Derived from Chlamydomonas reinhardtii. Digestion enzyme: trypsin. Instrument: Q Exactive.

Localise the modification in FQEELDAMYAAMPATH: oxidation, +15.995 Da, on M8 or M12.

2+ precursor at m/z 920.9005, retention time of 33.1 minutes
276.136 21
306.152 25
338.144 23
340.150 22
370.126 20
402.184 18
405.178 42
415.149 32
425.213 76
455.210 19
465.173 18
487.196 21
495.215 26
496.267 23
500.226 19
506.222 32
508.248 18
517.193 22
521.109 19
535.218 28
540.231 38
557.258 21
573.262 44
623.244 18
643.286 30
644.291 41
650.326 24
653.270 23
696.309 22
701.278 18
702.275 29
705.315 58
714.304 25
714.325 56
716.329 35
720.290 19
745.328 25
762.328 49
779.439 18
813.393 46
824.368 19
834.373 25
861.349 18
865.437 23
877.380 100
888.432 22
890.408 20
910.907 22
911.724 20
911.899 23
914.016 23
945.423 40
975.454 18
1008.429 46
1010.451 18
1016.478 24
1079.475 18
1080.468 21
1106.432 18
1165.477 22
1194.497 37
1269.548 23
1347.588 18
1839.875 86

M12 bears the modification, and the peptide is FQEELDAMYAAM[Oxidation]PATH. For y6+ at 643.286, y7+ at 714.325 and y8+ at 877.380, M12 gives a match and placement on M8 gives none.

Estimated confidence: very high, 99%
Labelled peaks:
y8+	877.380
y4+	425.213
y7+	714.325
b6+	762.328
y8-CH4SO+	813.393
y9+	1008.429
b3+	405.178
y10++	540.231
y11+	1194.497
y6+	643.286
y7-CH4SO+	650.326
precursor-H2O++	911.899
b11+	1269.548
b4-NH3+	517.193
y7-H2O+	696.309
b2+	276.136
y10+	1079.475